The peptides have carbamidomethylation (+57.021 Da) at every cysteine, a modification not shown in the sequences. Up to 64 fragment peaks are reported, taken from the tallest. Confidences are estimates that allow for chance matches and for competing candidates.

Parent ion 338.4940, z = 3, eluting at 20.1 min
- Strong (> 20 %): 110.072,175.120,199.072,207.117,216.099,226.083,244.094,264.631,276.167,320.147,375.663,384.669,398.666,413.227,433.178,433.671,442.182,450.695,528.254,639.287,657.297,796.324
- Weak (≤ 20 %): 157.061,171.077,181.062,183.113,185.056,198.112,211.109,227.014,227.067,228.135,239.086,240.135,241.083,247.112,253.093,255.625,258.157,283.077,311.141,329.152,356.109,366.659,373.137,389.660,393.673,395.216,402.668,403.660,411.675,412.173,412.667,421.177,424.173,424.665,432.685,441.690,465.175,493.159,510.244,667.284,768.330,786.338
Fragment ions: y1 +R (175.120) | y2 +T (276.167) | y3 +H (413.227) | y3^2 (207.117) | y4 +D (528.254) | y4^2 (264.631) | y5 +E (657.297) | y5^2 (329.152) | y6 +E (786.338) | y6^2 (393.673) | y7^2 +N (450.695) | b2 +IN (228.135) | y2-H2O (258.157) | y3-H2O (395.216) | y3-H2O^2 (198.112) | y4-H2O (510.244) | y4-H2O^2 (255.625) | y5-H2O (639.287) | y5-H2O^2 (320.147) | y6-H2O (768.330) | y6-H2O^2 (384.669) | y7-H2O^2 (441.690) | y7-NH3^2 (442.182) | b2-NH3 (211.109) | int(NE-CO) (216.099) | int(NE-H2O) (226.083) | int(NE) (244.094) | int(DH) (253.093) | int(NEE) (373.137) | immonium H (110.072)
First choice: INEEDHTR
Assignment confidence: 0.99
Not ruled out: none close
Mods: none
Molecular formula: C40H64N14O17
Intensity explained: 64%
Backbone bonds with an ion: 7 of 7
Organism: Homo sapiens
Measured neutral mass: 1012.460 Da

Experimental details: This sample is of Homo sapiens origin. Fragmentation mode: HCD.